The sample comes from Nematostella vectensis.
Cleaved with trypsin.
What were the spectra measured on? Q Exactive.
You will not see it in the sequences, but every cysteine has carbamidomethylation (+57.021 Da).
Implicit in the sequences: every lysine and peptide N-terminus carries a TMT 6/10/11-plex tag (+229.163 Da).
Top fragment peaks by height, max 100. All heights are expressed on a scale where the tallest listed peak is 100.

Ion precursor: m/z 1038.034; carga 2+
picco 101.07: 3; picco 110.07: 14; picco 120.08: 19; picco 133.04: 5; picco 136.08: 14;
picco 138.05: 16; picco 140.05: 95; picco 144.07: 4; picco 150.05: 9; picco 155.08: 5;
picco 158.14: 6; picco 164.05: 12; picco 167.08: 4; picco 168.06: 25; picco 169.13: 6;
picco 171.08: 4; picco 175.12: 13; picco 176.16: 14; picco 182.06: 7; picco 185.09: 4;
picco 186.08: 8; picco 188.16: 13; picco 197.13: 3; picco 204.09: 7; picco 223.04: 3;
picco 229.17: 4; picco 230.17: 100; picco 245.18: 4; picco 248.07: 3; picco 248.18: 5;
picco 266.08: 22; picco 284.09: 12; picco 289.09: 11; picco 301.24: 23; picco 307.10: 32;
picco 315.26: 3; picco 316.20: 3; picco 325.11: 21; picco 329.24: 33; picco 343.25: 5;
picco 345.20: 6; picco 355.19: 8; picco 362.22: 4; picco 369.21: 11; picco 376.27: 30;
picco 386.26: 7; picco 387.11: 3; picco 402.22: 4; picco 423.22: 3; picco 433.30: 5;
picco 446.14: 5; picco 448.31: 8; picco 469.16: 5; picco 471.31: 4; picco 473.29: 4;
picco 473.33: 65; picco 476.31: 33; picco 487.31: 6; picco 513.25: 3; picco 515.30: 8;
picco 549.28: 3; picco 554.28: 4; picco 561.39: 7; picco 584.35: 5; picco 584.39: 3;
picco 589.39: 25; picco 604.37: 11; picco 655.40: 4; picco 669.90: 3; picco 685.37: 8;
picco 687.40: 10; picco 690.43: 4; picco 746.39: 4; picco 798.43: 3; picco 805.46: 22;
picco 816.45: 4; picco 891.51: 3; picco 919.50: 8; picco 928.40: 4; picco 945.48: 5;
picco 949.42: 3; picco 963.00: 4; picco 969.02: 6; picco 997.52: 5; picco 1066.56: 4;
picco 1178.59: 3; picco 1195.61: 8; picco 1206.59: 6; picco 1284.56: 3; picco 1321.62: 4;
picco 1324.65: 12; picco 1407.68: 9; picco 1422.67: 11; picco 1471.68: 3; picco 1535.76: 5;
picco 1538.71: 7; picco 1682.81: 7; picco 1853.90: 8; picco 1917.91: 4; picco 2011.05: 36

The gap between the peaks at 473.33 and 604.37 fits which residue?
Peak-to-peak difference 131.04; matches methionine (M), residue mass 131.04.

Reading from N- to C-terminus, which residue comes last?
K = lysine.

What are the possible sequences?
VFITDNFEEM[Oxidation]MPK
Assignment confidence: high, 99%
Runners-up: none close

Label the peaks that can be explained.
tag ion (230.17); y2 (473.33); b2 (476.31); b1 (329.24); y1 (376.27); b3 (589.39); a1 (301.24); b5 (805.46); imm F (120.08); b9 (1324.65); y3 (604.37); y10-CH4SO (1422.67); y4-CH4SO (687.40); b6 (919.50); a2 (448.31); b8 (1195.61); a3 (561.39); y6-CH4SO (945.48); y11-CH4SO (1535.76); b4 (690.43); b7 (1066.56); y5-CH4SO (816.45); y9-CH4SO (1321.62); a6 (891.51); b8-NH3 (1178.59)

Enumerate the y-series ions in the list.
y1, y2 and y3.